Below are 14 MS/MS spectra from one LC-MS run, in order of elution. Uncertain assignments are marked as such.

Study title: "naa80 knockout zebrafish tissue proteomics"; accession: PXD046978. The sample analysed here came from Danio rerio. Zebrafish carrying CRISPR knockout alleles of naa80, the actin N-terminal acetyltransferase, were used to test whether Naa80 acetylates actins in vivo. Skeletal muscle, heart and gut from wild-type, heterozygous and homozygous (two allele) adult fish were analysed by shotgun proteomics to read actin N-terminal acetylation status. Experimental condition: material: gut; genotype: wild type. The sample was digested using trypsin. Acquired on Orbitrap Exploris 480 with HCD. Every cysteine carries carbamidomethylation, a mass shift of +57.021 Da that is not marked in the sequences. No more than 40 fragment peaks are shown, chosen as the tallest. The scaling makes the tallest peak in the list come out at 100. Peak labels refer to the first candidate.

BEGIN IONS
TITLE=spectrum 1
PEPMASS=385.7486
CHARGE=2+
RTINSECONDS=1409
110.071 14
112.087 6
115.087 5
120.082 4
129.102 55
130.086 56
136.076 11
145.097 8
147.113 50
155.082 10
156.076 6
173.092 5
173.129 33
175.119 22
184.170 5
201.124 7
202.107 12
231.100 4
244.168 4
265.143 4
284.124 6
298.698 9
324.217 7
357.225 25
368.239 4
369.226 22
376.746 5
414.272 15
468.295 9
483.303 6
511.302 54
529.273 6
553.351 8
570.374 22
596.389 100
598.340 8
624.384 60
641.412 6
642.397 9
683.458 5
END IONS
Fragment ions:
596.39	a6
624.38	b6
130.09	y1-NH3
129.10	y1-H2O
511.30	b5
147.11	y1
173.13	a2
357.23	b3
570.37	y5
414.27	y4
155.08	internal PG
553.35	y5-NH3
201.12	b2
483.30	a5
112.09	imm(R-NH3)
683.46	y6
376.75	precursor-H2O 2+
Peptide call: SLRPGIK (0.98)

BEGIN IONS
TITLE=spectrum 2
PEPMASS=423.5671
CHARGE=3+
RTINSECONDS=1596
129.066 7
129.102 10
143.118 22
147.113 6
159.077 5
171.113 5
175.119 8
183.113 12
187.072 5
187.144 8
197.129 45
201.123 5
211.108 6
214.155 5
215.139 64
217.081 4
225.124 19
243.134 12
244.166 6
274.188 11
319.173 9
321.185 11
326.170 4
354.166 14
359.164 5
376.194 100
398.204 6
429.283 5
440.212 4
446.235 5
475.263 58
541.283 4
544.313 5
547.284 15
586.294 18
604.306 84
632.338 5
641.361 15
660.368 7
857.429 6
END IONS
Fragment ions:
143.12	a2
641.36	y6
321.19	y6 2+
129.10	y1-H2O
244.17	y2
147.11	y1
857.43	y8
171.11	b2
544.31	y5
429.28	y4
541.28	y10-NH3 2+
Peptide call: AVQITDPDGKPK (0.90)

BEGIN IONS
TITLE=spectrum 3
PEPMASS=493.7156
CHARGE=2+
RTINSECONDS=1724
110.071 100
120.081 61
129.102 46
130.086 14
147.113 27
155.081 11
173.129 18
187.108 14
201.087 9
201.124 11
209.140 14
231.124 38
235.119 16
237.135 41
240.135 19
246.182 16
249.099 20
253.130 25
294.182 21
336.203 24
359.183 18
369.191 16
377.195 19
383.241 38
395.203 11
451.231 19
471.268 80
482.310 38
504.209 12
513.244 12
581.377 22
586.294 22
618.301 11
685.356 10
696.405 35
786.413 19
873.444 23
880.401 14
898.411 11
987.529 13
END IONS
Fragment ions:
110.07	imm(H)
253.13	y2
235.12	y2-H2O
513.24	y4
Peptide call: GTAEDPYPH (0.35)

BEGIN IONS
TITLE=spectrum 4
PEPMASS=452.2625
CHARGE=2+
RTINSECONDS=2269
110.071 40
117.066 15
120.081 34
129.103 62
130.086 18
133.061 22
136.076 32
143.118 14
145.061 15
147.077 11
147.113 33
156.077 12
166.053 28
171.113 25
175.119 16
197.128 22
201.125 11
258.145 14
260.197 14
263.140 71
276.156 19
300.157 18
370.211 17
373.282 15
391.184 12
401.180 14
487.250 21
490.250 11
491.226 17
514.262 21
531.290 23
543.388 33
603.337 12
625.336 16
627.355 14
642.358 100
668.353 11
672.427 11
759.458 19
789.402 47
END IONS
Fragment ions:
129.10	y1-H2O
543.39	y5
147.11	y1
759.46	y7
130.09	y1-NH3
373.28	y3
145.06	b2
117.07	a2
260.20	y2
672.43	y6
Peptide call: GSSEAVLLK (0.99)

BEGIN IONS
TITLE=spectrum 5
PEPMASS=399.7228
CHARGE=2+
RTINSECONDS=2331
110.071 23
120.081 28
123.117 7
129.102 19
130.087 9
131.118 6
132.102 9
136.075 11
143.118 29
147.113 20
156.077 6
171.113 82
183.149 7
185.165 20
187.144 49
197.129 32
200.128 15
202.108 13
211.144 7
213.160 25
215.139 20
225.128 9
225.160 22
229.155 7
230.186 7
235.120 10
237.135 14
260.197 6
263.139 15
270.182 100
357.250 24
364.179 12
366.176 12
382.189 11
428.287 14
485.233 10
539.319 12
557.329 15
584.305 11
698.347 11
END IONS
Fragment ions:
187.14	a2
197.13	b2-H2O
110.07	imm(H)
215.14	b2
366.18	internal VHE
584.31	y5
485.23	y4
132.10	y1
Peptide call: TLVHESL (0.50)

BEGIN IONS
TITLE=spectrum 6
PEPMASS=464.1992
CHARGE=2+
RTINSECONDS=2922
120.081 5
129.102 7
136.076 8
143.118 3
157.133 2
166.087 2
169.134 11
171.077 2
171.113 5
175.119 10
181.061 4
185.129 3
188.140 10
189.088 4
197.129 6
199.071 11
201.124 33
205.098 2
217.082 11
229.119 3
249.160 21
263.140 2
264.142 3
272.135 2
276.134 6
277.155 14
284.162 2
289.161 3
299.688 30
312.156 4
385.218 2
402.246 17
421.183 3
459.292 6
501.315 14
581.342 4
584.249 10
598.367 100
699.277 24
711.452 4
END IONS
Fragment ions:
201.12	a2
699.28	y5
175.12	y1
584.25	y4
136.08	imm(Y)
421.18	y3
229.12	b2
272.14	y2-H2O
Peptide call: DIDYMDR (0.95)

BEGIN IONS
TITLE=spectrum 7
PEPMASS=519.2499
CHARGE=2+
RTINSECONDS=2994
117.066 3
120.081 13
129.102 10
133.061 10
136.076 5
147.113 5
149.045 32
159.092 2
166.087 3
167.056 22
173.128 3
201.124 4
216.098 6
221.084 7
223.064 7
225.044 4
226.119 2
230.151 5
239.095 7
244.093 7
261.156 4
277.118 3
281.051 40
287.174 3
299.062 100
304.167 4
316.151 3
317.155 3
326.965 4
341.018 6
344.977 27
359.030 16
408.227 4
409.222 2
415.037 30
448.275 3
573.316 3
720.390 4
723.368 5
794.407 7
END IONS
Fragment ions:
120.08	imm(F)
129.10	y1-H2O
244.09	b2
794.41	y7
216.10	a2
147.11	y1
723.37	y6
408.23	y3
261.16	y2
Peptide call: DQASDIFNK (0.80)

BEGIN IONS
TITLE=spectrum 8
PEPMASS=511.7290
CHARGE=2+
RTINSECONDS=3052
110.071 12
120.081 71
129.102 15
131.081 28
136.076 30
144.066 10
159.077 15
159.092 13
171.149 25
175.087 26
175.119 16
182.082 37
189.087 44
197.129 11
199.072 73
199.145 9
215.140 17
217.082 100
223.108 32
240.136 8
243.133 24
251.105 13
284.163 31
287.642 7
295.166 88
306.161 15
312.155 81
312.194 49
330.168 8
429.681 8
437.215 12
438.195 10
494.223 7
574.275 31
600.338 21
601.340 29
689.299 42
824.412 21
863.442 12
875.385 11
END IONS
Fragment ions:
120.08	imm(F)
689.30	y5
574.28	y4
175.12	y1
306.16	a2
159.09	imm(W)
110.07	imm(H)
437.22	y3
875.39	y6
438.20	y6 2+
429.68	y6-NH3 2+
287.64	y4 2+
Peptide call: FWDHFDR (0.99)

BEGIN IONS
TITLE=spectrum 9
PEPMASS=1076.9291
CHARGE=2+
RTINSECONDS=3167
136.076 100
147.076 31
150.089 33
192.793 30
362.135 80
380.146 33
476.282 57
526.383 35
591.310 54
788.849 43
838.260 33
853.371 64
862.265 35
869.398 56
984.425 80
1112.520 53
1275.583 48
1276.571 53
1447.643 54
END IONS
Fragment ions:
136.08	imm(Y)
984.43	y8
476.28	y4
869.40	y7
591.31	y5
1447.64	y12
1112.52	y9
1275.58	y10
Peptide call: SDEDEEGDYKDYDDITSR via the M+1 peak (0.99)

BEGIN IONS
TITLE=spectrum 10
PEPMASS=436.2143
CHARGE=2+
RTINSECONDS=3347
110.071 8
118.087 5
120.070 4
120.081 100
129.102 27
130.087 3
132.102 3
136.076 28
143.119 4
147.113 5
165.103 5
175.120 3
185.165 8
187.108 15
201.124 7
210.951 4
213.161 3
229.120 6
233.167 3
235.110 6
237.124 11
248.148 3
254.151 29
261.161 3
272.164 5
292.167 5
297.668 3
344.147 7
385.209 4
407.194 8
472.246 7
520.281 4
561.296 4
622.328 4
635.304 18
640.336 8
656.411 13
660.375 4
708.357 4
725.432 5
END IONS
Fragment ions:
120.08	imm(F)
136.08	imm(Y)
635.30	b5
237.12	y2
407.19	b3
201.12	internal DL-CO
344.15	internal DLD
229.12	internal DL
292.17	b2
708.36	y6
520.28	b4
Peptide call: YKDLDFA (0.95)

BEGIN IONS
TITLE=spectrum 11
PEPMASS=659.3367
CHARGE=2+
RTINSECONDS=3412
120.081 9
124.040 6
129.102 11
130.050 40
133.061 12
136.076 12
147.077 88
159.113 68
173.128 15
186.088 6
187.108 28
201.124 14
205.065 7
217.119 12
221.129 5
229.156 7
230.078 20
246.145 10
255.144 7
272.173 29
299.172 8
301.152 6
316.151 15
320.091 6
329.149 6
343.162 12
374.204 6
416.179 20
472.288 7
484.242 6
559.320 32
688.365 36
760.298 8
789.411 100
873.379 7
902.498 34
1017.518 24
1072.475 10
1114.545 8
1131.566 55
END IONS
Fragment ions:
789.41	y7
159.11	a2
1131.57	y10
688.37	y6
902.50	y8
559.32	y5
272.17	y2
187.11	b2
1017.52	y9
230.08	internal ND
416.18	b4
173.13	internal SI-CO
201.12	internal SI
343.16	internal NDL
1114.55	y10-NH3
255.14	y2-NH3
472.29	y4
301.15	b3
329.15	internal VND
Peptide call: SVNDLTESSIPR (0.99)

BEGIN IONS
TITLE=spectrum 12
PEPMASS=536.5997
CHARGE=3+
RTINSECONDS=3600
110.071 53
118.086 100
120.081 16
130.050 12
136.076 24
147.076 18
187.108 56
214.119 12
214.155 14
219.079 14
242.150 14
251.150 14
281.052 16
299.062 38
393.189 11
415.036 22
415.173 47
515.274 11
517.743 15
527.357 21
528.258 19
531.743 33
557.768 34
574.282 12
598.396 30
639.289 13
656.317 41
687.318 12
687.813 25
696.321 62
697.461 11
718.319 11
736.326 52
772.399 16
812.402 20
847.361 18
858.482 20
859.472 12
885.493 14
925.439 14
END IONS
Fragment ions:
118.09	y1
696.32	b12 2+
110.07	imm(H)
415.17	b3
656.32	b5
531.74	b9 2+
687.81	b12-NH3 2+
136.08	imm(Y)
528.26	b4
214.16	internal LQ-CO
242.15	internal LQ
251.15	internal HL
639.29	b5-NH3
687.32	b12-H2O 2+
Peptide call: YNHLQPGDHLTDVV (0.90)

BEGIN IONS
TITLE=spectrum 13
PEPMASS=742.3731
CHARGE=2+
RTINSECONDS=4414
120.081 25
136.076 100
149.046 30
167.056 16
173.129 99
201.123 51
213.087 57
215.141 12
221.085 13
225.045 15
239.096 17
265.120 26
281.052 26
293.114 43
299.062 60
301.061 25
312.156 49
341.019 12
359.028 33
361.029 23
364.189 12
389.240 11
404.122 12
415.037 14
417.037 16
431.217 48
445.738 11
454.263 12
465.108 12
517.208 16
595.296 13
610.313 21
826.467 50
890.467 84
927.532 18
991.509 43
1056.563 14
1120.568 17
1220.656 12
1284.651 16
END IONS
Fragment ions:
136.08	imm(Y)
173.13	a2
890.47	y8
201.12	b2
826.47	y8-CH4SO
991.51	y9
1120.57	y10
1056.56	y10-CH4SO
364.19	b3
445.74	y8 2+
389.24	y3
Peptide call: SIYETPSM(+15.99)GLLEK (0.75)

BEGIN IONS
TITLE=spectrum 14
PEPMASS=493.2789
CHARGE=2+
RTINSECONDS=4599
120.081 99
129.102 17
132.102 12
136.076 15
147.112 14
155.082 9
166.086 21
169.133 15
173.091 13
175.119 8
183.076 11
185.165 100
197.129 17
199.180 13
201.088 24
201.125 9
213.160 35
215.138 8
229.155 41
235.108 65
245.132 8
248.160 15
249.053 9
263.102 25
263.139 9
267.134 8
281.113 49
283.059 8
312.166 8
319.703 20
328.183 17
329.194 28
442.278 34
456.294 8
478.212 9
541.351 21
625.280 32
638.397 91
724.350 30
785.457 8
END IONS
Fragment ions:
120.08	imm(F)
638.40	y6
442.28	y4
329.19	y3
201.09	b2
541.35	y5
319.70	y6 2+
173.09	a2
183.08	b2-H2O
312.17	y3-NH3
175.12	y1
Peptide call: EAFPVLPGR (0.99)